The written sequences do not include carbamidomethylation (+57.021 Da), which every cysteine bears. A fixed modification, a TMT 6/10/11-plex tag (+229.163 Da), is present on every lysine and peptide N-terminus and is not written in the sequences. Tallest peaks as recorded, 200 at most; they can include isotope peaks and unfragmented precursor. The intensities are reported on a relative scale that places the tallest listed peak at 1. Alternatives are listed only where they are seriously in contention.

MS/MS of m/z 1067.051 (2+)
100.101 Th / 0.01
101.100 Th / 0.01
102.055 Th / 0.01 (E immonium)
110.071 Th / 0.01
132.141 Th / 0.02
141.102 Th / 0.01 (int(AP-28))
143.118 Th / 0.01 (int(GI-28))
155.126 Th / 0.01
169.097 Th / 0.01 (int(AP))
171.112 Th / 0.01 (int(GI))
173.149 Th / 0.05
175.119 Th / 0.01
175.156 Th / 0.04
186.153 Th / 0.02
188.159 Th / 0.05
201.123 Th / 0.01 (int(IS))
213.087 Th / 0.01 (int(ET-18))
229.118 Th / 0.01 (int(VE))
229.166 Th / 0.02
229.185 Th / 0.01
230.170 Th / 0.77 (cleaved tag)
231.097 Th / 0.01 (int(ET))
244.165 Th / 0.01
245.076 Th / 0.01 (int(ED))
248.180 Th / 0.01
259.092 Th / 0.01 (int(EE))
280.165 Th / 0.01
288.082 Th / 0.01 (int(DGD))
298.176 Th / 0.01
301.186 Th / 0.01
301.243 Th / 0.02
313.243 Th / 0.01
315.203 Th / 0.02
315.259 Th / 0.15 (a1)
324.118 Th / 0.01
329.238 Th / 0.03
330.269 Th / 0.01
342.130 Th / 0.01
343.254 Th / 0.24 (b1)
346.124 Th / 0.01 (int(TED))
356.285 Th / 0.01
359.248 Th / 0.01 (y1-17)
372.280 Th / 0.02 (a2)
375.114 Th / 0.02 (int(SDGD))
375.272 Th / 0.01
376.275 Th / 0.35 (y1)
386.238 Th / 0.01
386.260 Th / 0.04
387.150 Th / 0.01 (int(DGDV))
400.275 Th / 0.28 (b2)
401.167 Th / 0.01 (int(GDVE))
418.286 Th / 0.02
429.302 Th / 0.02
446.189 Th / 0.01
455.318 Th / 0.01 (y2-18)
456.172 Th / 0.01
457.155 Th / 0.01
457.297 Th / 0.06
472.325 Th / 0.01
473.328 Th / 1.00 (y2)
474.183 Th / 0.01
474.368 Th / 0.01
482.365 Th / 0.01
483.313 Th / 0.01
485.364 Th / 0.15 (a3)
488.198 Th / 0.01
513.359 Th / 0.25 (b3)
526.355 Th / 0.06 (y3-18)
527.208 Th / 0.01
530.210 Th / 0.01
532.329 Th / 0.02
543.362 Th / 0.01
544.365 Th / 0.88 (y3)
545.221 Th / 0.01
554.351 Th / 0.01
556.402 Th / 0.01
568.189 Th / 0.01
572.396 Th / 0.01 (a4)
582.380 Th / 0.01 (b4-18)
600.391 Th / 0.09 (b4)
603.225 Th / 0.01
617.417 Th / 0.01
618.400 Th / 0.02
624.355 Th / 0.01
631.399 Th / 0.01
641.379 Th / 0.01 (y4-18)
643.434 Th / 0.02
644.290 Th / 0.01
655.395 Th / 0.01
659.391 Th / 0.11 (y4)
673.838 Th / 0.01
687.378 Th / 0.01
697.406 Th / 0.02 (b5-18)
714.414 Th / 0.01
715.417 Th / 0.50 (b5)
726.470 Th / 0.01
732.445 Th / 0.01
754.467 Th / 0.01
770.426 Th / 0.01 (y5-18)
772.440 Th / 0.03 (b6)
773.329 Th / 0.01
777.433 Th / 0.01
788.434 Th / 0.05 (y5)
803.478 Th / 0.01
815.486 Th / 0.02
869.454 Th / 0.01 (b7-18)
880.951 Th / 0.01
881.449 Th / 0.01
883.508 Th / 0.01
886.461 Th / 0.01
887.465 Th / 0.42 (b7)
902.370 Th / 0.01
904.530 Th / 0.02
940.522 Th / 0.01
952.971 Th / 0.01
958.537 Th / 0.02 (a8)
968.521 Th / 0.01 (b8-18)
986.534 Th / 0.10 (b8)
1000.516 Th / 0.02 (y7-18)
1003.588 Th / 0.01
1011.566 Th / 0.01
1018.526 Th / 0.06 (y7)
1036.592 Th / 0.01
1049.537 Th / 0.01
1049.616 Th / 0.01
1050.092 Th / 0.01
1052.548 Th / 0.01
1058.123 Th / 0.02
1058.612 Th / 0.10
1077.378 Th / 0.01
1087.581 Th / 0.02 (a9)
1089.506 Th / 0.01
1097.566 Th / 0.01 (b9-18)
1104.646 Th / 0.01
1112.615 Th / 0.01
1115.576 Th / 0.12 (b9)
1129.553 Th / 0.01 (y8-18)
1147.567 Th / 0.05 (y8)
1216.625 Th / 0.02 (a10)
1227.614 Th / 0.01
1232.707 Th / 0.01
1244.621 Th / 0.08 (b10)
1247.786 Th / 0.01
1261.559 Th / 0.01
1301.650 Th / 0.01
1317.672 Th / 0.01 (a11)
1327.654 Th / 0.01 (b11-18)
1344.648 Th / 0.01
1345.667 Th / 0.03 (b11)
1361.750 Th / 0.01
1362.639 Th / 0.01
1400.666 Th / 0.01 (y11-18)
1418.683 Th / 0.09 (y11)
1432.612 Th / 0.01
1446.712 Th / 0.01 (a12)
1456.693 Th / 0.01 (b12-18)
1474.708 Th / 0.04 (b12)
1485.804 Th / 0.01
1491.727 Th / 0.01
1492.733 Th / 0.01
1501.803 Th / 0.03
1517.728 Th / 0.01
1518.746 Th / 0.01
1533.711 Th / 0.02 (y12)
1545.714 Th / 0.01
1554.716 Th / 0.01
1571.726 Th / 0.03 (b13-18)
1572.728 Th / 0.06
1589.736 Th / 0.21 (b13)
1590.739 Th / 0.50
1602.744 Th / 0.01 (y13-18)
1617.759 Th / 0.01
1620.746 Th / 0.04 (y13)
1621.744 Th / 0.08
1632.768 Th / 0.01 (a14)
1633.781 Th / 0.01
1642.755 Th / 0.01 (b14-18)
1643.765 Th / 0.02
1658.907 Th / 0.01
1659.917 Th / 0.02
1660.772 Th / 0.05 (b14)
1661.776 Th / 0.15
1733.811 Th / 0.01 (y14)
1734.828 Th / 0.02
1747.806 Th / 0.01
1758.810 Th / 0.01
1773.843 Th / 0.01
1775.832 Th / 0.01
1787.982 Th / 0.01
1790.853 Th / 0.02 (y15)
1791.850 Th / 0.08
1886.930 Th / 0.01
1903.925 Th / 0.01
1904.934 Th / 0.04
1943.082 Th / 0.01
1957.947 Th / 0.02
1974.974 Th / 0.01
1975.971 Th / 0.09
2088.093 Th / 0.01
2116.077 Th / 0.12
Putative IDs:
  LGISDGDVEETEDAPK (almost certain)
Mods: only the fixed ones
Molecular formula: C85[13C]8H151N19[15N]2O35
Monoisotopic mass: 2132.0891 Da
Bond coverage: 15 of 15
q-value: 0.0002
Measured neutral mass: 2132.087 Da
Order not fixed by the main ion series: none

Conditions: Sample source (organism): Staphylococcus aureus. Experimental condition: tmt mix: ticagrelor doses and temperatures (2D thermal proteome profiling). Digestion protease: trypsin. Instrument | Q Exactive.